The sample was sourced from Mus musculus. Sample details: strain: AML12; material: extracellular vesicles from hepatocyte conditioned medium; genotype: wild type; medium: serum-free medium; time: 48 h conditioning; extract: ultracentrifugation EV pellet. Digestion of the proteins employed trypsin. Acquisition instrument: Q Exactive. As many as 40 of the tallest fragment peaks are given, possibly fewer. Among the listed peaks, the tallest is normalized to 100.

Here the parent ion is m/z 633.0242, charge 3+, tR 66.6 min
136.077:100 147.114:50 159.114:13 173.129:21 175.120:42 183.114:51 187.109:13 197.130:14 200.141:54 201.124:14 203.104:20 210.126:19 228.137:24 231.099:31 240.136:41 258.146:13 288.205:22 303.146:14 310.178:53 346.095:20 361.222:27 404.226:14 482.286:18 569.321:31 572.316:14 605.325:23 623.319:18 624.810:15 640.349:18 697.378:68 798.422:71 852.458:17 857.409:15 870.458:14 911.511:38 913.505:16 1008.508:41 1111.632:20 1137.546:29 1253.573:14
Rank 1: QVLTSEKTVLTGASGHLR
Estimated confidence: almost certain, 99%
Competing matches: none close
Mods: none | Formula: C81H141N25O27 | Matched intensity: 38% | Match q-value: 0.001 | From protein: Complement C3 (C3, P01027) | Protein positions: 68-85 | Species: Mus musculus | Measured neutral mass: 1896.051 Da
What each peak is:
y1: 175.12
a2: 200.14
b2-H2O: 210.13
b2: 228.14
y2: 288.21
y4: 482.29
y5: 569.32
y6: 640.35
y7: 697.38
y8: 798.42
b8-NH3: 870.46
y9: 911.51
y11: 1111.63
Looks chimeric with: KESYSVYVYK, charge 2, m/z 633.33; its peaks: y1 147.11, b2 258.15, y2 310.18, y4 572.32, b7 857.41, y8 1008.51, y9 1137.55